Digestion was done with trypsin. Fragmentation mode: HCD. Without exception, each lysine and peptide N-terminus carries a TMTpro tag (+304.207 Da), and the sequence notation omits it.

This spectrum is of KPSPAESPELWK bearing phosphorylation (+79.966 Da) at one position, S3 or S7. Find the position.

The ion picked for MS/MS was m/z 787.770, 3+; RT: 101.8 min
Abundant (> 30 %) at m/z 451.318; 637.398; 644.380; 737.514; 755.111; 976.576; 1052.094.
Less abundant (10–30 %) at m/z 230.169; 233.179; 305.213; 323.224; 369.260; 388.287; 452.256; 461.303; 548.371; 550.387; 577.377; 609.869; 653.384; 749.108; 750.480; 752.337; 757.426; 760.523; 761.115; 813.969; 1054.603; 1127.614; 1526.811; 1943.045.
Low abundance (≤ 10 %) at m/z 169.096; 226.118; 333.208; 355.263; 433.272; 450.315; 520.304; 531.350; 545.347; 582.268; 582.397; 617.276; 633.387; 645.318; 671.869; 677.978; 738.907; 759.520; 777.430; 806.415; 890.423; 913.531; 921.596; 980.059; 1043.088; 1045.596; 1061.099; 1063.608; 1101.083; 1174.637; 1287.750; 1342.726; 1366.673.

b3²⁺ at 461.303, b5²⁺ at 545.347 and b6²⁺ at 609.869 can be explained by S7 but not by S3. Site: S7. Peptide: KPSPAES[+79.9663]PELWK.

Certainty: 99%
Labelled peaks: 451.318 = y1 | 637.398 = y2 | 750.480 = y3 | 976.576 = y5 | 737.514 = b1 | 369.260 = b1²⁺ | 921.596 = b3 | 461.303 = b3²⁺ | 545.347 = b5²⁺ | 609.869 = b6²⁺ | 806.415 = b9²⁺ | 1045.596 = y6-H3PO4 | 1174.637 = y7-H3PO4 | 1342.726 = y9-H3PO4 | 671.869 = y9-H3PO4²⁺ | 1526.811 = y11-H3PO4 | 1287.750 = b7-H3PO4 | 644.380 = b7-H3PO4²⁺ | 757.426 = b9-H3PO4²⁺ | 813.969 = b10-H3PO4²⁺ | 755.111 = parent-H3PO4³⁺ | 169.096 = int. PA | 305.213 = cleaved tag